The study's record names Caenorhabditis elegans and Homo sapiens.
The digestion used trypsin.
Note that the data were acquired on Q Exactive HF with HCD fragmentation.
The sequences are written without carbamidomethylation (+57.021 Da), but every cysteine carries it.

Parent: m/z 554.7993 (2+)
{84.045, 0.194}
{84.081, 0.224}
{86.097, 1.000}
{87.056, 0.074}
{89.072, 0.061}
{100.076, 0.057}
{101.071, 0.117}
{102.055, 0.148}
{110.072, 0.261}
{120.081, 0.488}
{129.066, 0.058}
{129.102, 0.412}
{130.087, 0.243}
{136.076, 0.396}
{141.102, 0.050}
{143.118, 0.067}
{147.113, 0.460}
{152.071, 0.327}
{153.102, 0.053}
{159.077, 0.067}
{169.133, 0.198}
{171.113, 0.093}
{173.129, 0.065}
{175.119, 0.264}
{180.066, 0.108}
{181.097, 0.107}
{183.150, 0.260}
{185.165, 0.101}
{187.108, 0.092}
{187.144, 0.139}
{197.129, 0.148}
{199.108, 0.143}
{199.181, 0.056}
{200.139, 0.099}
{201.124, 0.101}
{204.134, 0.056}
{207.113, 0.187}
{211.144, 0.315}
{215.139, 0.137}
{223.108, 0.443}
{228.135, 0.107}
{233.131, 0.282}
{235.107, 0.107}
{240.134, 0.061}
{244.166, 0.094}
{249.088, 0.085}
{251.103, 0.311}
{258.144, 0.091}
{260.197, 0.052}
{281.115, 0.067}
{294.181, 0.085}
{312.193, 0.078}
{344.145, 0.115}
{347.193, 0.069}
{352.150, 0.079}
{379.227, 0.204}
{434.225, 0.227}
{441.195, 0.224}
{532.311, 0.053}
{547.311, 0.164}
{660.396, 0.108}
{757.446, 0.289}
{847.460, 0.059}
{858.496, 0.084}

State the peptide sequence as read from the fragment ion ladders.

Converting the precursor at m/z 554.7993 (2+) to neutral mass gives 1107.584 Da.

For the y series, read from the C-terminus and start from water plus a proton (19.018):
y1 147.113: +128.095 = K
y3 347.193: +200.080 = maybe A + E; order not shown
y4 434.225: +87.032 = S
y5 547.311: +113.086 = L/I
y6 660.396: +113.085 = L/I
y7 757.446: +97.050 = P
y8 858.496: +101.050 = T
Delta (MH+ - last y): 250.10 = maybe S + Y; order not shown

b series read N-terminus first; origin at a proton (1.007):
b2 251.103: +250.096 = maybe S + Y; order not shown
b3 352.150: +101.047 = T

So far the sequence reads <gap 250.096>TPLLS<gap 200.080>K, with masses in place of the unread parts. I and L are not distinguished.

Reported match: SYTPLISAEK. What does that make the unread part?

The gap of 250.096 is SY, calculated 250.095.
The gap of 200.080 is AE, calculated 200.080.
Total: 1107.581 Da calculated, 1107.584 Da from the precursor.

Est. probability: 99%
What each peak is:
* 86.097 = Imm-L/I
* 147.113 = y1
* 223.108 = a2
* 129.102 = y1-H2O
* 136.076 = Imm-Y
* 251.103 = b2
* 757.446 = y7
* 130.087 = y1-NH3
* 434.225 = y4
* 84.081 = Imm-K-NH3
* 379.227 = y7++
* 84.045 = Imm-E-H2O
* 547.311 = y5
* 102.055 = Imm-E
* 660.396 = y6
* 258.144 = y2-H2O
* 294.181 = TPL-H2O internal
* 858.496 = y8
* 352.150 = b3
* 312.193 = TPL internal
* 347.193 = y3